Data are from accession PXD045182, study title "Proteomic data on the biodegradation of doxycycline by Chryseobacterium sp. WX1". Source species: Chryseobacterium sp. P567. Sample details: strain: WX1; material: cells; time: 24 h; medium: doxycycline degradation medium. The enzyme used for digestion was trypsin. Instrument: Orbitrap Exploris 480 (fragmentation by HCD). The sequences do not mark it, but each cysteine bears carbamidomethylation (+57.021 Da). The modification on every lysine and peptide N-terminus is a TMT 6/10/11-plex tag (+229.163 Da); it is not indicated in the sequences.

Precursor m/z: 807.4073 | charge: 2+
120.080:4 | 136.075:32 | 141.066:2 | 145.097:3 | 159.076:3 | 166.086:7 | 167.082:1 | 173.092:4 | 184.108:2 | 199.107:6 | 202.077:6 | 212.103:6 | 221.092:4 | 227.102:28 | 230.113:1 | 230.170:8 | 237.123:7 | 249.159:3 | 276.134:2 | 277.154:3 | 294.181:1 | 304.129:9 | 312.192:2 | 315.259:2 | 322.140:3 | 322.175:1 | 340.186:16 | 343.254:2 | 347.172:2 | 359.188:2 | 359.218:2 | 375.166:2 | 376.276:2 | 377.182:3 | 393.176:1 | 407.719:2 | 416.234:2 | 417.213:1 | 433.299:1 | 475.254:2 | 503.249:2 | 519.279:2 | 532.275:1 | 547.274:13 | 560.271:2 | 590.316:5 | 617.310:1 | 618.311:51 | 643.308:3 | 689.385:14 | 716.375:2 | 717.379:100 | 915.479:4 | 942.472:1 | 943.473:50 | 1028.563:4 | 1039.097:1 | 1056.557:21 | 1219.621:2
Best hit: EGMAVPELYGTAF [99%]
Modifications: only the fixed ones
Monoisotopic mass: 1612.8010 Da
Share of listed intensity explained: 90%
Cleavages seen: 9 of 12
Labelled peaks: 717.38: b5; 618.31: b4; 943.47: b7; 136.08: Imm-Y; 227.10: int PE; 1056.56: b8; 340.19: int PEL; 689.39: a5; 547.27: b3; 304.13: int YGT-H2O; 230.17: whole tag; 237.12: y2; 166.09: y1; 212.10: int GTA-H2O; 199.11: int PE-CO; 590.32: a4; 915.48: a7; 173.09: int TA; 120.08: Imm-F; 221.09: int YG; 1028.56: a8; 145.10: int TA-CO; 249.16: int LY-CO; 322.14: int YGT; 377.18: y4-H2O; 277.15: int LY; 159.08: int GT; 519.28: a3; 141.07: int GT-H2O; 1219.62: b9; 416.23: b2; 560.27: int PELYG; 503.25: int PELY; 322.18: int PEL-H2O; 393.18: int YGTA; 230.11: int GTA